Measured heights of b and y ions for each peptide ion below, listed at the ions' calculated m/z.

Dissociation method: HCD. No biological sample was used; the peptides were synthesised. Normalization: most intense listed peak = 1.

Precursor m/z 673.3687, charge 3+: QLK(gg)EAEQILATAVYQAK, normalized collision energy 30
[147.113 0.07] y1+;
[218.150 0.07] y2+;
[242.150 0.12] b2+;
[346.208 0.11] y3+;
[390.716 0.02] y7++;
[407.209 0.04] b6++;
[426.235 0.01] y8++;
[471.238 0.23] b7++;
[484.288 0.05] b3+;
[509.272 0.34] y4+;
[527.780 0.18] b8++;
[584.322 0.06] b9++;
[608.340 0.33] y5+;
[613.330 0.03] b4+;
[619.841 0.03] b10++;
[679.377 0.39] y6+;
[684.367 0.04] b5+;
[780.425 0.79] y7+;
[813.410 0.14] b6+;
[851.462 1.00] y8+;
[888.978 0.02] y15++;
[941.469 0.27] b7+;
[964.546 0.56] y9+;
[1054.553 0.13] b8+;
[1077.630 0.08] y10+

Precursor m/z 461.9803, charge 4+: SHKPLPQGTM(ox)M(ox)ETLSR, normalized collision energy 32
[175.119 0.20] y1+;
[225.098 0.53] b2+;
[225.627 0.02] b4++;
[262.151 0.31] y2+;
[282.169 0.06] b5++;
[316.175 0.03] b9+++;
[330.695 0.07] b6++;
[353.193 0.17] b3+;
[365.187 0.10] b10+++;
[375.235 0.67] y3+;
[394.724 0.07] b7++;
[423.235 0.06] b8++;
[450.246 0.05] b4+;
[473.759 0.52] b9++;
[476.283 1.00] y4+;
[547.277 0.33] b10++;
[563.330 0.22] b5+;
[605.325 0.28] y5+;
[620.794 0.06] b11++;
[752.361 0.05] y6+;
[788.441 0.03] b7+

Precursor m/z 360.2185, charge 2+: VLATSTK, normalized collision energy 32
[147.113 0.32] y1+;
[213.160 0.21] b2+;
[248.160 0.31] y2+;
[335.193 0.41] y3+;
[436.240 0.31] y4+;
[507.277 1.00] y5+;
[620.361 0.43] y6+

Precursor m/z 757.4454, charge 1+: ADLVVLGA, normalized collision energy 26
[260.160 0.05] y3+;
[300.155 0.46] b3+;
[359.229 0.10] y4+;
[399.224 1.00] b4+;
[458.297 0.02] y5+;
[498.292 0.79] b5+;
[611.376 0.22] b6+;
[668.398 0.06] b7+

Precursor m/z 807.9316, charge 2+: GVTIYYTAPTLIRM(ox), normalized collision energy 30
[157.097 0.12] b2+;
[258.145 0.82] b3+;
[322.154 0.13] y2+;
[371.229 0.24] b4+;
[435.238 0.09] y3+;
[534.292 0.11] b5+;
[548.323 0.03] y4+;
[649.370 0.03] y5+;
[697.356 0.04] b6+;
[746.423 1.00] y6+;
[817.460 0.46] y7+;
[869.440 0.03] b8+;
[918.508 0.68] y8+;
[1081.571 0.70] y9+;
[1180.625 0.46] b11+;
[1244.634 0.51] y10+;
[1293.709 0.05] b12+;
[1357.718 0.04] y11+

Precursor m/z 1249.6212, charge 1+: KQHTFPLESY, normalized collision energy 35
[182.081 0.07] y1+;
[257.161 0.17] b2+;
[269.113 0.05] y2+;
[394.220 0.34] b3+;
[398.156 0.05] y3+;
[495.267 0.26] b4+;
[511.240 0.02] y4+;
[608.293 0.58] y5+;
[642.336 1.00] b5+;
[739.389 0.05] b6+;
[755.361 0.34] y6+;
[852.473 0.13] b7+;
[856.409 0.01] y7+;
[981.515 0.18] b8+;
[993.468 0.28] y8+;
[1068.547 0.11] b9+;
[1121.526 0.03] y9+

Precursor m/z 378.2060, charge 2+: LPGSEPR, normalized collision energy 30
[175.119 0.06] y1+;
[211.144 0.03] b2+;
[272.172 0.36] y2+;
[321.664 1.00] y6++;
[355.198 0.01] b4+;
[401.214 0.02] y3+;
[488.246 0.12] y4+;
[545.268 0.76] y5+;
[642.321 0.38] y6+

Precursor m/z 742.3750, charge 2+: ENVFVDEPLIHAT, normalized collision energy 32
[244.093 1.00] b2+;
[328.162 0.66] y3+;
[343.161 0.53] b3+;
[441.246 0.14] y4+;
[490.230 0.09] b4+;
[571.298 0.02] y10++;
[589.298 0.03] b5+;
[651.382 0.38] y6+;
[780.425 0.10] y7+;
[895.452 0.30] y8+;
[994.520 0.27] y9+;
[1141.589 0.27] y10+;
[1240.657 0.04] y11+

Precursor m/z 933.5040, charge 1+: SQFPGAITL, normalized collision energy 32
[216.098 0.40] b2+;
[233.150 0.07] y2+;
[346.234 0.02] y3+;
[363.166 0.14] b3+;
[517.241 0.02] b5+;
[571.345 1.00] y6+;
[588.278 0.20] b6+;
[701.362 0.12] b7+;
[718.413 0.21] y7+;
[802.409 0.04] b8+

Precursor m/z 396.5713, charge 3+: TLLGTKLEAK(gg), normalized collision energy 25
[131.081 0.03] y1++;
[215.139 1.00] b2+;
[261.156 0.45] y1+;
[328.223 0.05] b3+;
[332.193 0.26] y2+;
[402.235 0.46] y6++;
[461.235 0.04] y3+;
[464.279 0.01] b9++;
[487.287 0.47] y8++;
[574.320 0.07] y4+;
[614.387 0.02] b6+;
[702.414 0.08] y5+;
[803.462 0.24] y6+;
[856.514 0.01] b8+;
[860.484 0.26] y7+

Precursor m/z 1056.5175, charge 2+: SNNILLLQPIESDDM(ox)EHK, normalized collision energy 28
[202.082 0.10] b2+;
[284.172 0.03] y2+;
[316.125 0.16] b3+;
[429.209 0.29] b4+;
[542.293 0.26] b5+;
[560.250 0.04] y4+;
[655.377 0.31] b6+;
[672.790 0.02] y11++;
[675.277 0.04] y5+;
[768.461 0.20] b7+;
[785.875 0.02] y13++;
[790.304 0.02] y6+;
[842.417 0.04] y14++;
[877.336 0.08] y7+;
[896.520 0.14] b8+;
[898.959 0.02] y15++;
[955.980 0.02] y16++;
[1006.378 0.08] y8+;
[1119.462 0.03] y9+;
[1216.515 1.00] y10+;
[1344.574 0.17] y11+;
[1457.658 0.20] y12+;
[1570.742 0.10] y13+;
[1683.826 0.05] y14+

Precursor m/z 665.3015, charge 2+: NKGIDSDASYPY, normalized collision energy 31
[182.081 0.03] y1+;
[243.145 0.02] b2+;
[279.134 1.00] y2+;
[300.167 0.01] b3+;
[413.251 0.02] b4+;
[442.197 0.04] y3+;
[528.278 0.02] b5+;
[730.337 0.02] b7+;
[801.374 0.02] b8+;
[888.406 0.05] b9+;
[1051.469 0.11] b10+

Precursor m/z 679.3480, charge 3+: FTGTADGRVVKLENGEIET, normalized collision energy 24
[120.066 0.39] y1+;
[249.123 0.32] b2+;
[362.192 0.03] y3+;
[407.193 0.03] b4+;
[593.257 0.03] b6+;
[623.351 0.02] b12++;
[687.872 0.02] b13++;
[722.394 0.07] y13++;
[744.894 0.02] b14++;
[773.405 0.02] b15++;
[779.907 0.02] y14++;
[815.426 0.07] y15++;
[837.926 0.38] b16++;
[865.950 0.05] y16++;
[894.460 1.00] y17++;
[905.448 0.02] b9+;
[944.984 0.20] y18++;
[958.989 0.31] b18++;
[1004.516 0.12] b10+;
[1032.521 0.01] y9+;
[1132.611 0.02] b11+;
[1374.738 0.02] b13+

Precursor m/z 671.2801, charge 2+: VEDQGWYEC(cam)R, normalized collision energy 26
[175.119 0.07] y1+;
[229.118 0.62] b2+;
[335.150 0.23] y2+;
[344.145 0.20] b3+;
[407.171 0.01] y5++;
[464.192 0.31] y3+;
[472.204 0.11] b4+;
[499.711 0.07] y7++;
[529.225 0.07] b5+;
[557.225 0.11] y8++;
[621.746 0.07] y9++;
[627.255 0.80] y4+;
[715.305 0.08] b6+;
[813.335 0.34] y5+;
[870.356 1.00] y6+;
[878.368 0.03] b7+;
[998.415 0.25] y7+;
[1007.411 0.02] b8+;
[1113.442 0.89] y8+;
[1242.484 0.13] y9+